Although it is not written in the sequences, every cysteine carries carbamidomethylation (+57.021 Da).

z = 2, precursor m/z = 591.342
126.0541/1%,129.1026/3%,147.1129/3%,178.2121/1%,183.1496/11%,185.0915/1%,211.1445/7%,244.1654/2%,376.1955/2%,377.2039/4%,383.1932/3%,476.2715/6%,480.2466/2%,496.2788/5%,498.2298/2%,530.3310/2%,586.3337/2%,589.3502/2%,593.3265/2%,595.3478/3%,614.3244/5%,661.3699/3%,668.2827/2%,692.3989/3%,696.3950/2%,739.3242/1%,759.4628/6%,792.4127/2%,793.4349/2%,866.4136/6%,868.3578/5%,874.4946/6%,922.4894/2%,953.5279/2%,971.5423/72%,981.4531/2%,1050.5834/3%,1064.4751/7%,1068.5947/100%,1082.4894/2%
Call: IPPDGLIVTEK - 99%
Modified residues: none; Calculated monoisotopic mass: 1180.6703 Da; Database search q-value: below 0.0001; Source protein: Ubiquitin conjugation factor E4 B (LOC113507644, A0A7E5X0Y2); Residues: 87-97; Species: Trichoplusia ni; Observed mass: 1180.669 Da
Fragment matches: {"129.1026": "y1-18", "147.1129": "y1", "183.1496": "a2", "211.1445": "b2", "377.2039": "y3", "383.1932": "int. PDGL", "476.2715": "y4", "480.2466": "b5", "496.2788": "int. PDGLI", "593.3265": "b6", "595.3478": "int. PDGLIV", "759.4628": "y7", "874.4946": "y8", "953.5279": "y9-18", "971.5423": "y9", "1050.5834": "y10-18", "1068.5947": "y10"}

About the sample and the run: The study covers Spodoptera frugiperda and Trichoplusia ni. Conditions of this sample: strain: High Five; material: cells; extract: tryptic peptides, high pH reversed-phase prefractionated; method: MaxQuant Andromeda peak list, HCD FTMS. For digestion, trypsin was used. The software merged each recognised isotope cluster into one peak at charge 1.